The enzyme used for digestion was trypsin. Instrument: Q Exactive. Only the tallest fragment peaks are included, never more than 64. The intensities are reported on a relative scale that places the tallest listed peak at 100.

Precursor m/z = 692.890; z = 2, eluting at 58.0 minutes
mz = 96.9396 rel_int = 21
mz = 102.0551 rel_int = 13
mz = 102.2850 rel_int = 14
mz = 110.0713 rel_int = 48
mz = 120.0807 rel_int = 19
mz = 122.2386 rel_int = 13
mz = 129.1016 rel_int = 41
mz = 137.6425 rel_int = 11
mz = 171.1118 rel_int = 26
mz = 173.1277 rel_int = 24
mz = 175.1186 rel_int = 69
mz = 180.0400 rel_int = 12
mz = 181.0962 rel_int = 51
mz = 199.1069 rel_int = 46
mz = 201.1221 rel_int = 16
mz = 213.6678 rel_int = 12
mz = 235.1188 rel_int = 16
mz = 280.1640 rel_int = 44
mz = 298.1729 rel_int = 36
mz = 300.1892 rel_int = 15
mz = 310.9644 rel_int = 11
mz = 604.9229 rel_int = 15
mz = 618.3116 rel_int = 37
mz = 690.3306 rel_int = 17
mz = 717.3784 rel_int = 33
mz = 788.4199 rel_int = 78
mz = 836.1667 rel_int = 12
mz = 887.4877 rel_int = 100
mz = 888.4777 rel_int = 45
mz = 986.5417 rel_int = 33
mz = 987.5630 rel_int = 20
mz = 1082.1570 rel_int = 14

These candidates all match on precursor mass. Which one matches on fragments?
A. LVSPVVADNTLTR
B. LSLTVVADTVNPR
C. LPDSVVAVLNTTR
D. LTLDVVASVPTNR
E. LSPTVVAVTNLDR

E

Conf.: 0.99
Fragment ions: {"y8": 887.4877, "y7": 788.4199, "y1": 175.1186, "internal-PT-H2O": 181.0962, "internal-PT": 199.1069, "b3-H2O": 280.1640, "y5": 618.3116, "b3": 298.1729, "y6": 717.3784, "y9": 986.5417, "internal-VA": 171.1118, "a2": 173.1277, "b2": 201.1221, "internal-TVV": 300.1892}